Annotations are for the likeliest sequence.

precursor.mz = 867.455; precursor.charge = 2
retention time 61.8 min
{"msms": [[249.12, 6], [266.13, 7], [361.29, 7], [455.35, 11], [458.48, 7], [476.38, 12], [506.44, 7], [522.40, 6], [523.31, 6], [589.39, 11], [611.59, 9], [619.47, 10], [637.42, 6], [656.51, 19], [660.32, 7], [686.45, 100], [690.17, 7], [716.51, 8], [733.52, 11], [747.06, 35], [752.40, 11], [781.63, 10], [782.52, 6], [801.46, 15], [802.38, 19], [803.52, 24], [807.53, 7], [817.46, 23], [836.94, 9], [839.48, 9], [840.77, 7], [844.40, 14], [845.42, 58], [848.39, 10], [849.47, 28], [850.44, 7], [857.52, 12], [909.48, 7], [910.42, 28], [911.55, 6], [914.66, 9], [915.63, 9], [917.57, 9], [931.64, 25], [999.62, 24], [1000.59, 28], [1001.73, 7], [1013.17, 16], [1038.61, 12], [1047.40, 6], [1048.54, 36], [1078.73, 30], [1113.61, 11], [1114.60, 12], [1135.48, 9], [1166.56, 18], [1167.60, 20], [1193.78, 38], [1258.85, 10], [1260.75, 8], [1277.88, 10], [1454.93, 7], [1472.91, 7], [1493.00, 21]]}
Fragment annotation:
458.48  y4-H2O
476.38  y4
523.31  b5-H2O
589.39  y5
656.51  b6
686.45  y6
690.17  y11(2+)
747.06  y13(2+)
803.52  b7
817.46  y7
914.66  y8-NH3
917.57  b8
931.64  y8
1048.54  b9
1078.73  y9
1193.78  y10
1258.85  b11
1454.93  b13-H2O
1472.91  b13
1493.00  y13
Putative peptide: LQGGK[+57.0215]DFNMPLTISR
Assignment confidence: 0.65
Competing matches: [+57.0215]-LQGGKDFNMPLTISR (prob. 0.10)
Precursor neutral mass: 1732.895 Da

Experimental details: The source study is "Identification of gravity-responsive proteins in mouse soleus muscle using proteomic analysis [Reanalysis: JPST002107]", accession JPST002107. The biological source of the sample is Mus musculus. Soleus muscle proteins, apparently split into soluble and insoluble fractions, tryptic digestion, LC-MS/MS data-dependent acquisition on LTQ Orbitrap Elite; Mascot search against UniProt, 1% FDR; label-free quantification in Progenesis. enzyme=trypsin. The instrument was LTQ Orbitrap Elite, and the fragmentation method was CID. Fragments were measured at unit resolution, so match them within 0.5 m/z.